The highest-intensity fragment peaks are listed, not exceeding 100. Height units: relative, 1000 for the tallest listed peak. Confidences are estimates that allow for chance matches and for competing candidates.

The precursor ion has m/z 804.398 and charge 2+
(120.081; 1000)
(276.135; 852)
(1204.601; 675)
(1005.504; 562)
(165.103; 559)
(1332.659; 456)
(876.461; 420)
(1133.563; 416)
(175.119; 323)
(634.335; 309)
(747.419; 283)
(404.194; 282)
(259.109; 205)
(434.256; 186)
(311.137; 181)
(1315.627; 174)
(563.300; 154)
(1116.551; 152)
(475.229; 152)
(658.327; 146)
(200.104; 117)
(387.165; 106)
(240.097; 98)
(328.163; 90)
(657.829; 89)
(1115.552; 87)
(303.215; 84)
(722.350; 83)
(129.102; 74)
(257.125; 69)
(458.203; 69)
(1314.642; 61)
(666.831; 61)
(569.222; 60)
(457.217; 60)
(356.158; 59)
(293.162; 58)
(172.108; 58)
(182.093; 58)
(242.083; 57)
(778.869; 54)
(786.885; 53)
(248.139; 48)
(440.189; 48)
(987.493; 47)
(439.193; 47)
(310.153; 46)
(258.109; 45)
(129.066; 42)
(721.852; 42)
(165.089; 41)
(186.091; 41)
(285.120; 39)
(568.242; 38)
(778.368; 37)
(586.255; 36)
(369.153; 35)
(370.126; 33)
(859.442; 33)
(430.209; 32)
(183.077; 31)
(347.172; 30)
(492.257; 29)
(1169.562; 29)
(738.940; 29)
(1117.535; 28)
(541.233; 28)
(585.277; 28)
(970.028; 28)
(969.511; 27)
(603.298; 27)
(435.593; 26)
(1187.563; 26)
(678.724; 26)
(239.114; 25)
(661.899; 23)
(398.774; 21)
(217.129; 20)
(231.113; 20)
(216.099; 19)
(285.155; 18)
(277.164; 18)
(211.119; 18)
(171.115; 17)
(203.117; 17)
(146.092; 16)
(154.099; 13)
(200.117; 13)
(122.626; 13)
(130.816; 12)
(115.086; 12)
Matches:
- FQQAQEELAEMKR (very high, 99%)
Calculated mass: 1606.7773 Da
Backbone bonds with an ion: 11 of 12
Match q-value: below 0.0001
Protein's organism: Homo sapiens
Order not shown by the fragments: F1-Q2
Identified fragments:
175.119,y1
303.215,y2
434.256,y3
563.300,y4
634.335,y5
747.419,y6
876.461,y7
1005.504,y8
1133.563,y9
1204.601,y10
1332.659,y11
666.831,y11++
276.135,b2
404.194,b3
475.229,b4
859.442,y7-NH3
987.493,y8-H2O
1115.552,y9-H2O
1314.642,y11-H2O
1315.627,y11-NH3
657.829,y11-H2O++
721.852,y12-H2O++
722.350,y12-NH3++
259.109,b2-NH3
387.165,b3-NH3
457.217,b4-H2O
458.203,b4-NH3
585.277,b5-H2O
248.139,a2
172.108,QA-CO internal
200.104,QA internal
240.097,QE-H2O internal
257.125,QQ internal
258.109,QE internal
328.163,QQA internal
120.081,Imm-F

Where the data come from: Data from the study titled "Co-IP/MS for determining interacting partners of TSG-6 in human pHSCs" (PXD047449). Taxon: Homo sapiens. Recorded for this sample: material: primary hepatic stellate cells; treatment: vehicle (PBS); time: 2 h; extract: anti-His tag co-immunoprecipitation. The digestion used trypsin. Instrument: Orbitrap Fusion (fragmentation by HCD).